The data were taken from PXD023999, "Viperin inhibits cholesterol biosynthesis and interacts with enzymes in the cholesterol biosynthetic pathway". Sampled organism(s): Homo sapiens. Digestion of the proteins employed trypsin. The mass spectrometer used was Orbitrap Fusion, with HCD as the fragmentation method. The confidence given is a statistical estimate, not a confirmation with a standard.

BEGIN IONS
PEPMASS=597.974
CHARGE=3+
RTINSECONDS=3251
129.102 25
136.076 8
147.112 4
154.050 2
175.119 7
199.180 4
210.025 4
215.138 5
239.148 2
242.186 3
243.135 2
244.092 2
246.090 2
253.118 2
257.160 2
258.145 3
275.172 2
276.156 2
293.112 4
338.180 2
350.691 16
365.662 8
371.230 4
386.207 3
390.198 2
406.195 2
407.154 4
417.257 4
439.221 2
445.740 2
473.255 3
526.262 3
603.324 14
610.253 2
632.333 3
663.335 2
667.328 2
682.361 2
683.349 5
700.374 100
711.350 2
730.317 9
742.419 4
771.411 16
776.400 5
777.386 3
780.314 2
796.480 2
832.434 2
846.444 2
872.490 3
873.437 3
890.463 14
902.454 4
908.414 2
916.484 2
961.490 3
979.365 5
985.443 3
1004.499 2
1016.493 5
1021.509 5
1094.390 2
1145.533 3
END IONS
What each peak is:
mz,ion
175.12,y1 +R
417.26,y3 +NK
603.32,y5 +GE
700.37,y6 +P
350.69,y6^2
771.41,y7 +A
386.21,y7^2
902.45,y8 +M
1016.49,y9 +N
1145.53,y10 +E
711.35,y12^2 +IY
242.19,b2 +LK
371.23,b3 +E
890.46,b7
445.74,b7^2
1021.51,b8 +M
682.36,y6-H2O
683.35,y6-NH3
873.44,b7-NH3
215.14,internal-EI-CO
243.14,internal-EI
244.09,internal-EN
246.09,internal-NM
258.15,internal-KE
293.11,internal-YE
406.20,internal-EIY
407.15,internal-YEN
526.26,internal-PGENK
136.08,imm. Y
Candidates, best first:
#1 LKEIYENMAPGENKR, probability 0.99
Elemental formula: C77H126N22O25S; From protein: 26S proteasome non-ATPase regulatory subunit 2 (PSMD2, Q13200)